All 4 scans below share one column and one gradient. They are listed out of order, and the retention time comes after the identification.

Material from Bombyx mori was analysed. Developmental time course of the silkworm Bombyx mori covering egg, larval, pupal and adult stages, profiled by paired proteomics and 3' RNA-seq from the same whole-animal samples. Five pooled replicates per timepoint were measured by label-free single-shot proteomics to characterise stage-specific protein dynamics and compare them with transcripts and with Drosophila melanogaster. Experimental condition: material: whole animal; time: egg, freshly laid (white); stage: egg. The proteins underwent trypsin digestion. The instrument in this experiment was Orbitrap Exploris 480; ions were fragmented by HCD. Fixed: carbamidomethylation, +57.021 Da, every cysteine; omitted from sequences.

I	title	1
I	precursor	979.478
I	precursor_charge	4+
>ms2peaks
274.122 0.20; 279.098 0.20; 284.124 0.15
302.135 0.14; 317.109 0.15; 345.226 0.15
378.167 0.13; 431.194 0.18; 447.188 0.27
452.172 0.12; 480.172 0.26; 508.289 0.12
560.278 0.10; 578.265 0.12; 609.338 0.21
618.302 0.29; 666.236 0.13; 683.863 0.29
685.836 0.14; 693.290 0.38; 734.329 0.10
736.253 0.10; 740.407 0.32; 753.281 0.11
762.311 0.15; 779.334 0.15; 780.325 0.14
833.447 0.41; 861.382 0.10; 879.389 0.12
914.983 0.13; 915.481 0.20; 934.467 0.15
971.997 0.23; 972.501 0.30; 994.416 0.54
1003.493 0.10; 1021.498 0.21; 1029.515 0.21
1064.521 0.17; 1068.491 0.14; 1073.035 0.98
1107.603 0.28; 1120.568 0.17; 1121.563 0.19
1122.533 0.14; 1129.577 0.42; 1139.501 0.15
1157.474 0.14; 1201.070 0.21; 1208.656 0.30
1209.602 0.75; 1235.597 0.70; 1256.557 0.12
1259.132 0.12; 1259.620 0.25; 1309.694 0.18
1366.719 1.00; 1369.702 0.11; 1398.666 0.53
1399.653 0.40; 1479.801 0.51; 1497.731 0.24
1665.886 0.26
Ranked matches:
1. LKPEGFFDSVDYVCISDNYWLGTTKPCITYGLR (prob. 99%)
Annotated peaks:
- y3, 345.226
- y4, 508.289
- y5, 609.338
- y9, 1107.603
- y10, 1208.656
- y11, 1309.694
- y12, 1366.719
- y12²⁺, 683.863
- y13, 1479.801
- y13²⁺, 740.407
- y14, 1665.886
- y14²⁺, 833.447
- y15²⁺, 914.983
- y16²⁺, 971.997
- y17²⁺, 1029.515
- y18²⁺, 1073.035
- y19²⁺, 1129.577
- y20²⁺, 1209.602
- y21²⁺, 1259.132
- b8, 934.467
- b9, 1021.498
- b10, 1120.568
- b11, 1235.597
- b11²⁺, 618.302
- b12, 1398.666
- b13, 1497.731
- y18-NH3²⁺, 1064.521
- y20-NH3²⁺, 1201.070
- b9-H2O, 1003.493
- internal-CI, 274.122
- internal-DY, 279.098
- internal-PEG, 284.124
- internal-DSV, 302.135
- internal-SDN, 317.109
- internal-VDY, 378.167
- internal-PEGF, 431.194
- internal-SDNY, 480.172
- internal-PEGFF, 578.265
- internal-PEGFFD, 693.290
- y15²⁺ 13C, 915.481
- y16²⁺ 13C, 972.501
- b10 13C, 1121.563
Elution time: 111.3 minutes

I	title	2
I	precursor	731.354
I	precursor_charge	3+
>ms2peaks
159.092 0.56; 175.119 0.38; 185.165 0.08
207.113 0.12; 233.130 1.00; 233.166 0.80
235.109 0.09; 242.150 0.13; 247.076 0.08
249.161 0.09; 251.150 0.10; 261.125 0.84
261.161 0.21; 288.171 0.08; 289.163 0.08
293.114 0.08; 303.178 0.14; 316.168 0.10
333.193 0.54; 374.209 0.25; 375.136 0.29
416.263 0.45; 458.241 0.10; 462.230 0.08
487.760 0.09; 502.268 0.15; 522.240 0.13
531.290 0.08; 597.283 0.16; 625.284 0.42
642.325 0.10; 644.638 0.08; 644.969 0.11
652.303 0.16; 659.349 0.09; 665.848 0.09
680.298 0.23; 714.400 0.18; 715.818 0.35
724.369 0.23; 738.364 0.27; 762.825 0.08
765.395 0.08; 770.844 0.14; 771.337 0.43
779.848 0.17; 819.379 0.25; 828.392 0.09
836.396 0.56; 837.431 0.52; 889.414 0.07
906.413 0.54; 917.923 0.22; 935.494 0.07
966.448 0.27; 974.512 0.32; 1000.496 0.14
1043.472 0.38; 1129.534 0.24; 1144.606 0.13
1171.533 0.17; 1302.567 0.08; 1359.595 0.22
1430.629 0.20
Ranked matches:
1. FLPYLQAGMQHSCQDLGAR (prob. 99%)
Annotated peaks:
- y1, 175.119
- y3, 303.178
- y4, 416.263
- y5, 531.290
- y6, 659.349
- y7, 819.379
- y8, 906.413
- y9, 1043.472
- y9²⁺, 522.240
- y10, 1171.533
- y11, 1302.567
- y12, 1359.595
- y12²⁺, 680.298
- y13, 1430.629
- y13²⁺, 715.818
- y14²⁺, 779.848
- y15²⁺, 836.396
- y16²⁺, 917.923
- y17²⁺, 966.448
- y17³⁺, 644.638
- b2, 261.161
- y6-NH3, 642.325
- y14-H2O²⁺, 770.844
- y14-NH3²⁺, 771.337
- a2, 233.166
- internal-PY-CO, 233.130
- internal-LQ, 242.150
- internal-PY, 261.125
- internal-LPY, 374.209
- internal-PYLQ, 502.268
- y17³⁺ 13C, 644.969
Elution time: 86.2 minutes

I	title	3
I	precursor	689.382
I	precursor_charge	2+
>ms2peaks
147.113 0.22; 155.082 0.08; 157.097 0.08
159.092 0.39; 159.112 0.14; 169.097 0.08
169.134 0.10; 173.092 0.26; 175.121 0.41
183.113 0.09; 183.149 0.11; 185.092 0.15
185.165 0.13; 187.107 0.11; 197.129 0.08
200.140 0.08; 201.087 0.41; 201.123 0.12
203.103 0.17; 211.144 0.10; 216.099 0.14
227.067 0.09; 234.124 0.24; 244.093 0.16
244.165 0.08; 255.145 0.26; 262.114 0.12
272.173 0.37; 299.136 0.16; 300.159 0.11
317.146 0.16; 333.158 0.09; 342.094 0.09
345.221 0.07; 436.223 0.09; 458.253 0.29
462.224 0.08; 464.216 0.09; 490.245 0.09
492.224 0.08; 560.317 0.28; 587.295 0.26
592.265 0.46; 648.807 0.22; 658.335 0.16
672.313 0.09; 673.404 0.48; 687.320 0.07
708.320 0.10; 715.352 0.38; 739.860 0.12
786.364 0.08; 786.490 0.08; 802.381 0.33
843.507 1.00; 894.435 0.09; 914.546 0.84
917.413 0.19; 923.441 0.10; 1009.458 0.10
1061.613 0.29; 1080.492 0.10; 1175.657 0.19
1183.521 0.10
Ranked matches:
1. TTNFAGIISQGLR (prob. 90%)
Annotated peaks:
- y1, 175.121
- y3, 345.221
- y5, 560.317
- y6, 673.404
- y7, 786.490
- y8, 843.507
- y9, 914.546
- y10, 1061.613
- y11, 1175.657
- b2, 203.103
- b3, 317.146
- b4, 464.216
- b2-H2O, 185.092
- b3-H2O, 299.136
- a4, 436.223
- internal-NFA, 333.158
Looks chimeric with: AEVYSHVHMELISVDQDSGAEWPR, charge 4, m/z 689.58; its peaks: b2 201.087, y2 272.173, b3 300.159, y3 458.253, y4 587.295, y5 658.335, y6 715.352, y8 917.413, b8 923.441, b10 1183.521
Elution time: 97.2 minutes

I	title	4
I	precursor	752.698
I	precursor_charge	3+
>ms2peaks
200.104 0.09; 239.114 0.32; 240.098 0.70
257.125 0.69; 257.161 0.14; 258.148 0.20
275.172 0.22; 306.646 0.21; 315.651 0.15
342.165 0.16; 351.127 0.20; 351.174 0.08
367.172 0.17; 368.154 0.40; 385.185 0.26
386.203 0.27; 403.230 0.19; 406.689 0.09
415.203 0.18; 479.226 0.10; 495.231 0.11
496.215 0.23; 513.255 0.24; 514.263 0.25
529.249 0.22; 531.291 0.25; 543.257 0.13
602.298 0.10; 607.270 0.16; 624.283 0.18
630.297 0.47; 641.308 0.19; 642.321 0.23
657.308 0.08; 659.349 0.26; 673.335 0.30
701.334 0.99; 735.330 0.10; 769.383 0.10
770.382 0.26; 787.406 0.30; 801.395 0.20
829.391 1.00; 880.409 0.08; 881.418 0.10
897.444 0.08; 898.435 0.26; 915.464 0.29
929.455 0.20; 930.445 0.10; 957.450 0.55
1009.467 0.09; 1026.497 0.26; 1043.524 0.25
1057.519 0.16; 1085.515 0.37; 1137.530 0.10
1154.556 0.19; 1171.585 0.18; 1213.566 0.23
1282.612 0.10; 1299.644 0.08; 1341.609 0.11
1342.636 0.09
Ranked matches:
1. RGSNNTAQQQQQQQQQQQK (prob. 99%)
Annotated peaks:
- y2, 275.172
- y3, 403.230
- y4, 531.291
- y5, 659.349
- y6, 787.406
- y7, 915.464
- y8, 1043.524
- y9, 1171.585
- y10, 1299.644
- b4, 415.203
- b5, 529.249
- b6, 630.297
- b6²⁺, 315.651
- b7, 701.334
- b7²⁺, 351.174
- b8, 829.391
- b9, 957.450
- b9²⁺, 479.226
- b10, 1085.515
- b10²⁺, 543.257
- b11, 1213.566
- y2-H2O, 257.161
- y2-NH3, 258.148
- y3-NH3, 386.203
- y4-NH3, 514.263
- y5-NH3, 642.321
- y6-NH3, 770.382
- y7-NH3, 898.435
- y8-NH3, 1026.497
- y9-NH3, 1154.556
- y10-NH3, 1282.612
- b6-H2O²⁺, 306.646
- b7-H2O²⁺, 342.165
- b8-NH3²⁺, 406.689
- a6, 602.298
- a7, 673.335
- a8, 801.395
- a9, 929.455
- a10, 1057.519
- internal-AQ, 200.104
- internal-QQ, 257.125
- internal-QQQ, 385.185
Elution time: 14.5 minutes